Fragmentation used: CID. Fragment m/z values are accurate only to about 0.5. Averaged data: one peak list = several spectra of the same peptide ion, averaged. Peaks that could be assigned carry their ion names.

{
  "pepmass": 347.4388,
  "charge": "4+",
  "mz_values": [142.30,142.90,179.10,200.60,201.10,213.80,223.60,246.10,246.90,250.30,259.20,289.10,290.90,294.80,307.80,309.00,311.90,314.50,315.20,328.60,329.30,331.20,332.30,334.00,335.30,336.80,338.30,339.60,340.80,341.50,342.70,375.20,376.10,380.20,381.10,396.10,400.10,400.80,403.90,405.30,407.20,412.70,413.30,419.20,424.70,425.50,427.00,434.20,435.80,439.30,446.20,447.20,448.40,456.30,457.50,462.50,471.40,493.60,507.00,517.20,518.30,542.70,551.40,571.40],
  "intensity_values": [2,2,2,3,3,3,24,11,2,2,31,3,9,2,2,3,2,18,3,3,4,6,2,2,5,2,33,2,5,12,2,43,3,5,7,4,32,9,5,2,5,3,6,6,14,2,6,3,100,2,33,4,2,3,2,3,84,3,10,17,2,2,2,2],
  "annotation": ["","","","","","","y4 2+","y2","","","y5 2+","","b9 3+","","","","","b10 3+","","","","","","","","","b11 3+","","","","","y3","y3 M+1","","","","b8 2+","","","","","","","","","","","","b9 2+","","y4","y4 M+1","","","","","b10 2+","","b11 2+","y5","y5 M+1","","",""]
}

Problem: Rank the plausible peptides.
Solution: KKAEAAEAAAAEAR
Confidence: near certain, 99%

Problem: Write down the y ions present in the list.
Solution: y2, y3, y4 and y5.

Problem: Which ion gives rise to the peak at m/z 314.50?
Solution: Peak m/z 314.50 -> b10 3+: the first 10 residues (KKAEAAEAAA), charge 3+.

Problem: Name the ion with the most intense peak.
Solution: Assignment for m/z 435.80: b9 2+, i.e. the first 9 residues (KKAEAAEAA), charge 2+.

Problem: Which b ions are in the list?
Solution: b8, b9, b10 and b11.